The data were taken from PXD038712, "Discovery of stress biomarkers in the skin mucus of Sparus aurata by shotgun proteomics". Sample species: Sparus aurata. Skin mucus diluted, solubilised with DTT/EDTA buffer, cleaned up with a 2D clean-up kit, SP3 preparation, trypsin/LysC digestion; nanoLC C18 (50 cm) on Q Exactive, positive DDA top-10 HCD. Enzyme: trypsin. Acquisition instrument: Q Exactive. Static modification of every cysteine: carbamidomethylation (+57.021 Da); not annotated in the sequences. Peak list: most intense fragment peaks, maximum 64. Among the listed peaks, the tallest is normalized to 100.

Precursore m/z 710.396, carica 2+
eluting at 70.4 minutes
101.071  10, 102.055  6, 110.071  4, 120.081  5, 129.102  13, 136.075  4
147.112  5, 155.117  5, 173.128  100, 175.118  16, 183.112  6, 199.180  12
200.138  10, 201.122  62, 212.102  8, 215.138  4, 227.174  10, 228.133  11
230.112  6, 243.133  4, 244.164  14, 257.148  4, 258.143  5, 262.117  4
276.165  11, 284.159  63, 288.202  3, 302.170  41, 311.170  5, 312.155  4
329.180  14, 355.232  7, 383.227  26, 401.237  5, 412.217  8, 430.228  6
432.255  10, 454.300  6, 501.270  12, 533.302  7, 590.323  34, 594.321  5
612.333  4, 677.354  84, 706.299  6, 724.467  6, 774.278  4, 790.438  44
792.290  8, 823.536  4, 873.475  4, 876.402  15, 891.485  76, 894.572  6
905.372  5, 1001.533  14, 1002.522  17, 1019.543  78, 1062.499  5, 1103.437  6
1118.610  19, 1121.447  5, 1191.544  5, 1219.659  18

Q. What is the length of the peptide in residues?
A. 14 residues long.

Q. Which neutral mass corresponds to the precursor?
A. The expression (m/z − 1.00728) × 2 evaluates to 1418.777 Da.

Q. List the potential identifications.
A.
1) SITVQTISGTGSLR (almost certain, 99%)

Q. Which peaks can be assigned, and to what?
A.
y1: 175.118
y2: 288.202
y4: 432.255
y5: 533.302
y6: 590.323
y7: 677.354
y8: 790.438
y9: 891.485
y10: 1019.543
y11: 1118.610
y12: 1219.659
b2: 201.122
b3: 302.170
b4: 401.237
y9-H2O: 873.475
y10-H2O: 1001.533
y10-NH3: 1002.522
y10-H2O²⁺: 501.270
b2-H2O: 183.112
b3-H2O: 284.159
b4-H2O: 383.227
b6-H2O: 612.333
a2: 173.128
int VQ-CO: 200.138
int QT-H2O: 212.102
int IT: 215.138
int VQ: 228.133
int QT: 230.112
int ISG: 258.143
int TVQ-H2O: 311.170
int TVQ: 329.180
int TVQT: 430.228
immonium Q: 101.071
Probable co-eluting peptide: ILESVGIEADDTR [z=2] - b2 227.174, y2 276.165, y6 706.299, y8 876.402, y10 1062.499, y11 1191.544